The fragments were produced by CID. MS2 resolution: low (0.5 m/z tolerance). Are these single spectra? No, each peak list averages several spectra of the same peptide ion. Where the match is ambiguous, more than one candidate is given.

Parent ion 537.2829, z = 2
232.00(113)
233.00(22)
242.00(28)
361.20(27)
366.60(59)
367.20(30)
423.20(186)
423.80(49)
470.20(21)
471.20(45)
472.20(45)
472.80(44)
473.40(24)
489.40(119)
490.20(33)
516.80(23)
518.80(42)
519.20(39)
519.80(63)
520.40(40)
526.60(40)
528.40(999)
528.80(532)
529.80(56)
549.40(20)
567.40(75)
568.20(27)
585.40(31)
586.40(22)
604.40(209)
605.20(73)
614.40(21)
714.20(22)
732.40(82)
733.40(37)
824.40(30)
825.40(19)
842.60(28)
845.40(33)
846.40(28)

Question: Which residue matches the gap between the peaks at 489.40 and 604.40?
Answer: gap=115.00; residue=aspartate (D); residue mass=115.03

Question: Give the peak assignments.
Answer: {"precursor-H2O++": 528.40, "y5+": 604.40, "y7++": 423.20, "y4+": 489.40, "y2+": 232.00, "y6+": 732.40, "b5-H2O+": 567.40, "y4-H2O+": 471.20, "y4-NH3+": 472.20, "y6+ iso1": 733.40, "y7+": 845.40, "y4+ iso1": 490.20, "b5+": 585.40, "b7-H2O+": 824.40, "b7+": 842.60, "y3+": 361.20, "b4+": 470.20}

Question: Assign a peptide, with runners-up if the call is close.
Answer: EVLKDQEGR
How sure: high, 99%